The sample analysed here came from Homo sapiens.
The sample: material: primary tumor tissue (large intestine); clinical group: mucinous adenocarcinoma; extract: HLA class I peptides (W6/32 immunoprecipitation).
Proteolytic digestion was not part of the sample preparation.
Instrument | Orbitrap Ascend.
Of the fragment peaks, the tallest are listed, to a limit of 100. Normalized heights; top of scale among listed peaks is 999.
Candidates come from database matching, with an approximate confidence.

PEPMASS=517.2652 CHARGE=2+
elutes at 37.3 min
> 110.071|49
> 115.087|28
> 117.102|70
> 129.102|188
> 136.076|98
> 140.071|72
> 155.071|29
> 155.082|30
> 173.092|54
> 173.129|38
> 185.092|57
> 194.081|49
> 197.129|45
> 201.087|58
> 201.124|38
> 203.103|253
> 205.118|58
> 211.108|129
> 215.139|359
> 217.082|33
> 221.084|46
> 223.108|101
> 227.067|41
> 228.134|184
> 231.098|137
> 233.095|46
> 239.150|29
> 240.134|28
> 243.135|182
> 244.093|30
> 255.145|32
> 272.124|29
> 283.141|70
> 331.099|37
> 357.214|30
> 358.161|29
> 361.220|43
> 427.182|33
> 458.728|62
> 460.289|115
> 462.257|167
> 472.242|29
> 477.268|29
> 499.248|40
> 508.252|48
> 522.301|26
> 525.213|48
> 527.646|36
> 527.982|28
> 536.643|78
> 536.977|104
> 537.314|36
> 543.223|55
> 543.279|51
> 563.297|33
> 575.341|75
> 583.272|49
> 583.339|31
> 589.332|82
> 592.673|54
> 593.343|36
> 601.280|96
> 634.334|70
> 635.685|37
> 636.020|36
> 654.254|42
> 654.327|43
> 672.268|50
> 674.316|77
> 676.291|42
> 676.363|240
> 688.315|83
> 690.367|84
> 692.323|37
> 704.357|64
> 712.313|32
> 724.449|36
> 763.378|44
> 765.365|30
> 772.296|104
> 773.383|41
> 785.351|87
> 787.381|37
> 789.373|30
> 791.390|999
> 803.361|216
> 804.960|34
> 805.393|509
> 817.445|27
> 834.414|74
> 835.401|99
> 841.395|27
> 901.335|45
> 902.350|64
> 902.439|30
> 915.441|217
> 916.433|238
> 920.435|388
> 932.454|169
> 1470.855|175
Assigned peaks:
791.39	y7
920.44	y8
215.14	a2
676.36	y6
916.43	b8
243.14	b2
460.29	y4
589.33	y5
205.12	y2
508.25	precursor-H2O²⁺
361.22	y3
773.38	y7-H2O
427.18	b4-H2O
358.16	b3
Best candidate: LEDSEVRSV (prob. 0.90)
PTMs: none
Elemental formula: C42H72N12O18
Monoisotopic mass: 1032.5088 Da
Precursor error: +6.9 ppm
Explained intensity: 32%
Bonds covered: 8 of 8
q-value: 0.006
Protein: Cell cycle and apoptosis regulator protein 2 (CCAR2, Q8N163)
Location: 668-676
Measured neutral mass: 1032.516 Da
Order not fixed by the main ion series: none